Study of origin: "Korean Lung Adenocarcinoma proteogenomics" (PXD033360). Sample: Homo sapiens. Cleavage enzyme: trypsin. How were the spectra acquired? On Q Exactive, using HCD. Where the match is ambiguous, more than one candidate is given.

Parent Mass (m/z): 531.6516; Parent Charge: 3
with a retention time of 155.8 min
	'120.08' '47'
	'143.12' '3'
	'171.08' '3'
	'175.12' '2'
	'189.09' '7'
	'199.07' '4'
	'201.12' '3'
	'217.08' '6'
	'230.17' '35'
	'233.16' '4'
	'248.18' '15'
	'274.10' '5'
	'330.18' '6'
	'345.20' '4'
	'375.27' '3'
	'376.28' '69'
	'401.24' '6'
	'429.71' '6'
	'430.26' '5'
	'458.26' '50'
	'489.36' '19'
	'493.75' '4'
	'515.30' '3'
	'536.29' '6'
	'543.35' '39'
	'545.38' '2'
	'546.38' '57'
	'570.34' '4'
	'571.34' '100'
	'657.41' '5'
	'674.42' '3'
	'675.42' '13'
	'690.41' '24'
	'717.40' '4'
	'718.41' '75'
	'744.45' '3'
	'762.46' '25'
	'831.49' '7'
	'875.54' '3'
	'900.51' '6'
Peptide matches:
  [+229.1629]-GNGLFLSEGLK[+229.1629] [near certain]
PTMs: a TMT 6/10/11-plex tag on the N-terminus and a TMT 6/10/11-plex tag on K11
Intensity explained: 90%
Bond coverage: 9 of 10
Observed mass: 1591.933 Da
Peptide ends: one end was not made by the enzyme
Stretches of unproven order: G1-N2
Ion assignments:
120.08	immonium F
189.09	SE-28 internal
199.07	SE-18 internal
201.12	LS internal
217.08	SE internal
230.17	tag ion
274.10	SEG internal
376.28	y1
401.24	b2
430.26	a3
458.26	b3
489.36	y2
543.35	a4
546.38	y3
571.34	b4
657.41	y4-18
675.42	y4
690.41	a5
718.41	b5
744.45	y5-18
762.46	y5
831.49	b6
875.54	y6
900.51	b7-18